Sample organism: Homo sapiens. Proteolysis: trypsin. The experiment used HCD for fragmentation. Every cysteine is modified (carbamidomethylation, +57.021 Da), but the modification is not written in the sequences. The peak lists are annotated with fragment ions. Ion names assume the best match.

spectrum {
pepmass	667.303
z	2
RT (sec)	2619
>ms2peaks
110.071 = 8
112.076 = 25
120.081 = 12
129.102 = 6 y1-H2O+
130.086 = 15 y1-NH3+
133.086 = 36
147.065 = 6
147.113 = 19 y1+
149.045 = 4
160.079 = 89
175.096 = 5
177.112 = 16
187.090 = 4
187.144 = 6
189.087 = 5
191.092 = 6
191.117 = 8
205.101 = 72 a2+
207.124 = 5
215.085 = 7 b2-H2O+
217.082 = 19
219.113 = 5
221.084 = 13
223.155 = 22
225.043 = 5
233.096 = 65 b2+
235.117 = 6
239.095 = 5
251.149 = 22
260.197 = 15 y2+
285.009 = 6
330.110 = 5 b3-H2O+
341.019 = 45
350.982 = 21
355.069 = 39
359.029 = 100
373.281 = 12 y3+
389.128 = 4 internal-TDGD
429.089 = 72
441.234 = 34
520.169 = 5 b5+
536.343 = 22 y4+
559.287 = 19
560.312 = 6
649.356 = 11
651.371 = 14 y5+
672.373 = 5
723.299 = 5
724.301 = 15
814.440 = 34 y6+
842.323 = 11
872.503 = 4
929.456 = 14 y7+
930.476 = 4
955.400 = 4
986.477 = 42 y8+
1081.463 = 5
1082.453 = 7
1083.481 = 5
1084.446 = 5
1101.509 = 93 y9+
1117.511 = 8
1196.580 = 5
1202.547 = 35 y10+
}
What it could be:
- MTDGDYDYLIK: 0.99
Mods: none
Chemical formula: C59H88N12O21S
Explained intensity: 38%
Backbone bonds with an ion: 10 of 10
Residues the ladder does not order: none